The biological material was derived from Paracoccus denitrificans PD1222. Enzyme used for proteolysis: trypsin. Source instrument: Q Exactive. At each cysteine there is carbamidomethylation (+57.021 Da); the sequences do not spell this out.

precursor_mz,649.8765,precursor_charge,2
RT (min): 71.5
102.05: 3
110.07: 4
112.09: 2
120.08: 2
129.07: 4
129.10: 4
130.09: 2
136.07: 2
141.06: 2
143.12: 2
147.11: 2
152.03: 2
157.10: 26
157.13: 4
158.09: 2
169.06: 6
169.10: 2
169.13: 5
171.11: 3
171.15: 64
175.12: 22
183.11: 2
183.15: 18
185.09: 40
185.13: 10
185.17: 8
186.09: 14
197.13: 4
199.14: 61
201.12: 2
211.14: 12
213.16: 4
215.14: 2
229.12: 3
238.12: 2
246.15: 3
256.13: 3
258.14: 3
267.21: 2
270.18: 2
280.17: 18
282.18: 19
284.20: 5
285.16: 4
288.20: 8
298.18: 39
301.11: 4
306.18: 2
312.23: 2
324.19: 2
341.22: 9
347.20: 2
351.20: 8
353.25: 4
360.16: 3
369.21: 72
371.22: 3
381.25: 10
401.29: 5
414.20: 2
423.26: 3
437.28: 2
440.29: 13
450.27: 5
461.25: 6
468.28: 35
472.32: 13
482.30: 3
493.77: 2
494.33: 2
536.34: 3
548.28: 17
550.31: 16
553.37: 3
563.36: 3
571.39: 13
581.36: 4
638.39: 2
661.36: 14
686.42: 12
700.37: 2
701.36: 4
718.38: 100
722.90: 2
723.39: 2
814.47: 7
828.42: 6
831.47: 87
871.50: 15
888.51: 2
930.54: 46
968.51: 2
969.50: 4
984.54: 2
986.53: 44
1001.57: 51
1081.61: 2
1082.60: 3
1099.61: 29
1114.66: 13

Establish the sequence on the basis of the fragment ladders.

Precursor (2+) at m/z 649.8765: neutral mass 1297.738 Da.

y series read C-terminus first; origin at water plus a proton (19.018):
y1 175.12: +156.10 = R
y2 246.15: +71.03 = A
y3 347.20: +101.05 = T
y4 461.25: +114.05 = N
y5 548.28: +87.03 = S
y6 661.36: +113.08 = L/I
y7 718.38: +57.02 = G
y8 831.47: +113.09 = L/I
y9 930.54: +99.07 = V
y10 1001.57: +71.03 = A
y11 1114.66: +113.09 = L/I
Taking the last y ion from MH+ leaves 184.09 = a gap, perhaps P + S

The b series goes from the N-terminus, and its starting value is a proton (1.007):
b2 185.09: +184.08 = a gap, perhaps P + S
b3 298.18: +113.09 = L/I
b4 369.21: +71.03 = A
b5 468.28: +99.07 = V
b6 581.36: +113.08 = L/I
b7 638.39: +57.03 = G

These singly charged ions give only part of the sequence: [184.08]LAVLGLSNTAR. Read L as L or I.

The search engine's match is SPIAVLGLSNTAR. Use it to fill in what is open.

Gap 184.08 -> SP (184.085)
Calculated mass 1297.735 Da; observed 1297.738 Da.

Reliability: 99%
Assigned peaks: 112.09 [imm(R-NH3)], 143.12 [internal AV-CO], 157.10 [a2], 157.13 [internal IA-CO], 158.09 [y1-NH3], 171.11 [internal AV], 175.12 [y1], 183.11 [internal LS-H2O], 183.15 [internal PI-CO], 185.09 [b2], 185.13 [internal IA], 185.17 [internal VL-CO], 201.12 [internal LS], 211.14 [internal PI], 213.16 [internal VL], 246.15 [y2], 258.14 [internal GLS], 270.18 [a3], 280.17 [b3-H2O], 282.18 [internal PIA], 284.20 [internal IAV], 298.18 [b3], 341.22 [a4], 347.20 [y3], 351.20 [b4-H2O], 369.21 [b4], 381.25 [internal PIAV], 440.29 [a5], 450.27 [b5-H2O], 461.25 [y4], 468.28 [b5], 494.33 [internal PIAVL], 548.28 [y5], 553.37 [a6], 563.36 [b6-H2O], 581.36 [b6], 638.39 [b7], 661.36 [y6], 700.37 [y7-H2O], 701.36 [y7-NH3], 718.38 [y7], 831.47 [y8], 930.54 [y9], 984.54 [y10-NH3], 1001.57 [y10], 1114.66 [y11]